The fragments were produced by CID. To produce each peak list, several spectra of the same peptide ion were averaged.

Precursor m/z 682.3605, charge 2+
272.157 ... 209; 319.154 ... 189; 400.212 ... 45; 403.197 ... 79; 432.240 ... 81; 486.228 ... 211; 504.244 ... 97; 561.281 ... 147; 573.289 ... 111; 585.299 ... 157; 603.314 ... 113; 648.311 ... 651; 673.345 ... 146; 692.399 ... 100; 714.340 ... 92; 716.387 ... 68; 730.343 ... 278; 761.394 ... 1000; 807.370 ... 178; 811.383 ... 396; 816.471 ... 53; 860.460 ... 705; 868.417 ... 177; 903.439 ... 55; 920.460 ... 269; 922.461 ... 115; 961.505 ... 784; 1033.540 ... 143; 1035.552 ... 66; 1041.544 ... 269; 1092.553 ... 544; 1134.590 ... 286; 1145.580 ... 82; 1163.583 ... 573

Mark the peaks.
ion	m/z
y3+	319.154
y4+	432.240
y5+	561.281
y6+	648.311
y7+	761.394
y8+	860.460
y9+	961.505
y10+	1092.553
y11+	1163.583
b3+	272.157
b4+	403.197
b5+	504.244
b6+	603.314
b7+	716.387
y11-H2O+	1145.580
y11-H2O++	573.289
b5-H2O+	486.228
b6-H2O+	585.299
parent-H2O++	673.345

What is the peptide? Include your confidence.
SLAMTVLSEIGDK
Confidence: high
Close rivals: none